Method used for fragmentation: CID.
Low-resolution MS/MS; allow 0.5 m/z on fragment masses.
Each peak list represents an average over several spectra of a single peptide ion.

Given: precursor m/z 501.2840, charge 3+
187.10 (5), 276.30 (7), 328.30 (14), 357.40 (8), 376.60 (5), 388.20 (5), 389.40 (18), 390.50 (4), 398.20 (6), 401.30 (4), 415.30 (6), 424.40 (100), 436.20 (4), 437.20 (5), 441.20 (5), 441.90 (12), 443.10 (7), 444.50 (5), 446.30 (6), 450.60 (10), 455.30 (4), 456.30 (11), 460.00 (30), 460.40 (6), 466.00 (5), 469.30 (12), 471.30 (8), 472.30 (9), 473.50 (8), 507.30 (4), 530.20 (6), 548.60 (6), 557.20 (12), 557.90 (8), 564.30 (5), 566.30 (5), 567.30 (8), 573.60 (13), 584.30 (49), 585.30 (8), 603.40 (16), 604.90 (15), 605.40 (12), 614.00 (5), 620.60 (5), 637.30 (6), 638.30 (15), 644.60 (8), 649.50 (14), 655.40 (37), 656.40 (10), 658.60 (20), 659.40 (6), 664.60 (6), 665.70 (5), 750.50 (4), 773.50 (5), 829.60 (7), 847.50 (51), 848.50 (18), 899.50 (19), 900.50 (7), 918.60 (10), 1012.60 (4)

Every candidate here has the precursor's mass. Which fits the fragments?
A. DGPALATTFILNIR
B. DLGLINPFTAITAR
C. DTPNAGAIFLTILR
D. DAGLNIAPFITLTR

D, namely DAGLNIAPFITLTR.

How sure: near certain, 99%
Peak labels:
  187.10 b2
  276.30 y2
  328.30 b7^2
  389.40 y3
  390.50 y3 iso1
  424.40 y7^2
  450.60 b9^2
  460.00 y8^2
  471.30 b5
  472.30 y4-18
  557.20 b11^2
  566.30 b6-18
  567.30 b6-17
  573.60 y10^2
  584.30 b6
  585.30 b6 iso1
  603.40 y5
  604.90 b12-18^2
  614.00 b12^2
  649.50 y12-18^2
  655.40 b7
  656.40 b7 iso1
  658.60 y12^2
  664.60 b13^2
  750.50 y6
  847.50 y7
  848.50 y7 iso1
  899.50 b9
  900.50 b9 iso1
  918.60 y8
  1012.60 b10